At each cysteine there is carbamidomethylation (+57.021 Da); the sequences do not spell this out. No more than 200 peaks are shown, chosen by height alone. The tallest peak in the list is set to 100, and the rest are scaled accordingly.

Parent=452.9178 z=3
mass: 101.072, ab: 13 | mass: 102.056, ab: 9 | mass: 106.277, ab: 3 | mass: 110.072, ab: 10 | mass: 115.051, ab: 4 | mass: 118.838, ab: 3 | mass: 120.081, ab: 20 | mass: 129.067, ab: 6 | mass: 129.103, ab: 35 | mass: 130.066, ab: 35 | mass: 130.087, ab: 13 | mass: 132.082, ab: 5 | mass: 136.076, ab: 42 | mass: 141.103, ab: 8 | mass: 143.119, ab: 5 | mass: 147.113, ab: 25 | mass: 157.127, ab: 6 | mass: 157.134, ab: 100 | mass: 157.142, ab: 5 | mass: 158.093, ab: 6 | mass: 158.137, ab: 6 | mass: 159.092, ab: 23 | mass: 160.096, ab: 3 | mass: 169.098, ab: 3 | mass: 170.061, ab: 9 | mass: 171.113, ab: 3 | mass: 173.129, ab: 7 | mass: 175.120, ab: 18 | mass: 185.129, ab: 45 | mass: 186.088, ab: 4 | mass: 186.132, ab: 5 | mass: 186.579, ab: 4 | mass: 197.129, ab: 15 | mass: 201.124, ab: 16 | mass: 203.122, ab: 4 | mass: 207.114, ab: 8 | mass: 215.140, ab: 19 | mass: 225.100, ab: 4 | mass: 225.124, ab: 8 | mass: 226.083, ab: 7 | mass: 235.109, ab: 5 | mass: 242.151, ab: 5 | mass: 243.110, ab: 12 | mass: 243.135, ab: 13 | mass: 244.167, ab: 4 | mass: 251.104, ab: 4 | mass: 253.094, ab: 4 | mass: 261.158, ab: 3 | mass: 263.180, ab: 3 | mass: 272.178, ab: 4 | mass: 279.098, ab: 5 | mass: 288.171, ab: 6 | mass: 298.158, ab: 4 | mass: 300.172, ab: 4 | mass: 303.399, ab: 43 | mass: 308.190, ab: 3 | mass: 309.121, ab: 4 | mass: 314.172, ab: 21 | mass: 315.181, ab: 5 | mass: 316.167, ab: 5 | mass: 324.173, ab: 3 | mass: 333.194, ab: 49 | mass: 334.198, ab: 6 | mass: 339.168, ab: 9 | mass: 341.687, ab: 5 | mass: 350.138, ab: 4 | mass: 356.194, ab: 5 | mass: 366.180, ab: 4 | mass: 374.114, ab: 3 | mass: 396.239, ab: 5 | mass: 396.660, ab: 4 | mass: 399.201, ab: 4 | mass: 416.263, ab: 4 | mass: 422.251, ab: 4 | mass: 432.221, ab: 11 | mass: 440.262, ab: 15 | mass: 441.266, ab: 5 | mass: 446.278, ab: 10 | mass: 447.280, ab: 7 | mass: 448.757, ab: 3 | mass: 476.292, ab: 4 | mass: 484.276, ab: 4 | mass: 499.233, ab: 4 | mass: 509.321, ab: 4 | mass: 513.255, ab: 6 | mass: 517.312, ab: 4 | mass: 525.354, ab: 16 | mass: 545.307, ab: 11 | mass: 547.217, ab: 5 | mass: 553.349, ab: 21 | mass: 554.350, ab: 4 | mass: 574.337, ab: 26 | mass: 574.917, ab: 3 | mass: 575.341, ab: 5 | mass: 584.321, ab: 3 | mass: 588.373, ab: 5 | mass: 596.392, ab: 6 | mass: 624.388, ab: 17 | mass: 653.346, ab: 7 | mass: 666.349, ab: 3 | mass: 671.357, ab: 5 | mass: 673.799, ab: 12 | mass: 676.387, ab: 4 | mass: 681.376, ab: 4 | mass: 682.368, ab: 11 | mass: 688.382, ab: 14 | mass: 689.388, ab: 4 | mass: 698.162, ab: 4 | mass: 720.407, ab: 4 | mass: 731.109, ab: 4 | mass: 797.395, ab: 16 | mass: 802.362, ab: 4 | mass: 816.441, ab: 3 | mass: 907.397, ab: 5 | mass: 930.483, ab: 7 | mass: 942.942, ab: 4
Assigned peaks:
y1 147.113
y2 333.194
y3 446.278
y4 517.312
y5 574.337
y6 688.382
y7 816.441
y8 930.483
b2 185.129
b3 314.172
y1-H2O 129.103
y1-NH3 130.087
y2-H2O 315.181
y2-NH3 316.167
y6-NH3 671.357
a2 157.134
internal GAI 242.151
internal NGA 243.110
internal LNQ 356.194
imm Q 101.072
imm E 102.056
imm W 159.092
a2 iso1 158.137
imm W iso1 160.096
b2 iso1 186.132
y2 iso1 334.198
y5 iso1 575.341
y6 iso1 689.388
Ranking:
1. AIELNQNGAIWK: 99%
Chemical formula: C61H97N17O18
Precursor error: +8.7 ppm
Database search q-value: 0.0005
Observed mass: 1355.732 Da

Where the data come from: Organism of origin: Drosophila melanogaster. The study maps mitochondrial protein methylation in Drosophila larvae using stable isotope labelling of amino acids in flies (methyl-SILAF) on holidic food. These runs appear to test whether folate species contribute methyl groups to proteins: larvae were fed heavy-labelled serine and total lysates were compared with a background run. The digestion used trypsin. Fragmentation type: HCD.